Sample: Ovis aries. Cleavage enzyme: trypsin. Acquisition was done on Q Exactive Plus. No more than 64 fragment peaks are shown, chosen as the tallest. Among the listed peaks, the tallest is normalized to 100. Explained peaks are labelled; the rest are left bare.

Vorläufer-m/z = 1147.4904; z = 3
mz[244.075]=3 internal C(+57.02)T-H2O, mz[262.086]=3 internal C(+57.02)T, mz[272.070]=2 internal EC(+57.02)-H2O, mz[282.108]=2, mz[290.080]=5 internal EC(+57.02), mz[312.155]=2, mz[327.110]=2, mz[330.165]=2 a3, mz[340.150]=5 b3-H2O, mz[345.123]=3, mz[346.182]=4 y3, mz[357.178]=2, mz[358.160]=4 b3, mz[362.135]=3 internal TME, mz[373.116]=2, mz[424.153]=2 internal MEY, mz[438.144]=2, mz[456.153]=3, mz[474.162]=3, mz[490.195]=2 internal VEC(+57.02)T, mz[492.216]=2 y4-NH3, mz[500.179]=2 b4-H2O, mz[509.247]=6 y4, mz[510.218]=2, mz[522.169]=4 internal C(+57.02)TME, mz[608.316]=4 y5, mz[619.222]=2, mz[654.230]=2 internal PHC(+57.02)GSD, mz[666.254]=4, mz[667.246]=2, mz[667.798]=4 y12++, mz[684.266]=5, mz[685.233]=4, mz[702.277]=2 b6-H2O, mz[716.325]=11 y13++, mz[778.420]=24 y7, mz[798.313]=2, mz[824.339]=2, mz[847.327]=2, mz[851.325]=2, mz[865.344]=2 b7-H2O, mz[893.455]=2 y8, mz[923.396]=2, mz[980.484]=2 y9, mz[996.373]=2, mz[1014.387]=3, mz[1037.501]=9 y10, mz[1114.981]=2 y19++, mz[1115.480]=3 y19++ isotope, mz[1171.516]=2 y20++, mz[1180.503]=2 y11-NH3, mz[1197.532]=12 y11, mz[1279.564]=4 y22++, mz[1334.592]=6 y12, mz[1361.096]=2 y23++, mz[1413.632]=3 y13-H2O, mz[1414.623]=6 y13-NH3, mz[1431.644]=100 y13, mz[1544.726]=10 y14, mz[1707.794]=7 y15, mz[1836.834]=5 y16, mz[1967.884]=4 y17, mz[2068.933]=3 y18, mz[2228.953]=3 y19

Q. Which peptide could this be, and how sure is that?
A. EVEC(+57.02)TTYSEIC(+57.02)TMEYIPHC(+57.02)GSDGIVYGNR
ID confidence: 0.99